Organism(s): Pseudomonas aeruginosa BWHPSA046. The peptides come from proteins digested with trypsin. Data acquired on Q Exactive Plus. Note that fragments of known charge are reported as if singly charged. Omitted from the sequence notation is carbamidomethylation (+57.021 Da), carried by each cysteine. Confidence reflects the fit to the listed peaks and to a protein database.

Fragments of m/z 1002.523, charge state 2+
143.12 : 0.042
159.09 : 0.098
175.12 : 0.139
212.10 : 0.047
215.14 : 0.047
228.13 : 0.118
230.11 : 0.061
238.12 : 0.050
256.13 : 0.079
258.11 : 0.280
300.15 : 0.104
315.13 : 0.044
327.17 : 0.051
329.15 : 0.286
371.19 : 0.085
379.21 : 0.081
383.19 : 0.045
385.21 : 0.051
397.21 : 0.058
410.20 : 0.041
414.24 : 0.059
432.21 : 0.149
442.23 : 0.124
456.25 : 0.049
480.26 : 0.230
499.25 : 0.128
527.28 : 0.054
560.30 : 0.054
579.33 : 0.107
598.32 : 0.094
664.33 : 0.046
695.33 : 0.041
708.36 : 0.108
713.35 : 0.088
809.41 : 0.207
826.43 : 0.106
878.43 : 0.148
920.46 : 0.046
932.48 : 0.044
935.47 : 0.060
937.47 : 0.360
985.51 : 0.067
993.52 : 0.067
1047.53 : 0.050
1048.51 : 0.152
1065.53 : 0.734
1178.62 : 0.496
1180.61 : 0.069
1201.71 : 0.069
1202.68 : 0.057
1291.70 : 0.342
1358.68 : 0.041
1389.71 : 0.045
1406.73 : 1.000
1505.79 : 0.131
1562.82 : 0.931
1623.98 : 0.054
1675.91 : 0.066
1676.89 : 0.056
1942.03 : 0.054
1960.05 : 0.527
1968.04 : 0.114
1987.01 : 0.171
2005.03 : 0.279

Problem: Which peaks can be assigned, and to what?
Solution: [(175.12, "y1 +R"), (379.21, "y3 +GF"), (480.26, "y4 +T"), (579.33, "y5 +V"), (708.36, "y6 +E"), (809.41, "y7 +T"), (937.47, "y8 +Q"), (1065.53, "y9 +Q"), (1178.62, "y10 +I"), (1291.70, "y11 +L"), (1406.73, "y12 +D"), (1505.79, "y13 +V"), (1562.82, "y14 +G"), (1675.91, "y15 +L"), (258.11, "b3 +AAD"), (329.15, "b4 +A"), (442.23, "b5 +L"), (499.25, "b6 +G"), (598.32, "b7 +V"), (713.35, "b8 +D"), (826.43, "b9 +L"), (1048.51, "y9-NH3"), (1389.71, "y12-NH3"), (695.33, "b8-H2O"), (230.11, "a3"), (993.52, "p-H2O²⁺"), (300.15, "DAL internal"), (371.19, "ADAL internal"), (385.21, "LGVD internal"), (1676.89, "y15 13C")]

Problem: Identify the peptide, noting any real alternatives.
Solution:
1. AADALGVDLIQQTEVTGFR: 0.99

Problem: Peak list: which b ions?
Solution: b3, b4, b5, b6, b7, b8 and b9.

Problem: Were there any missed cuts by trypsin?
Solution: No missed cleavages.

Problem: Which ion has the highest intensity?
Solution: That peak, m/z 1406.73, is y12: the last 12 residues (DLIQQTEVTGFR), charge 1+.

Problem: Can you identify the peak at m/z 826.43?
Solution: m/z 826.43, ion b9, the first 9 residues (AADALGVDL), charge 1+.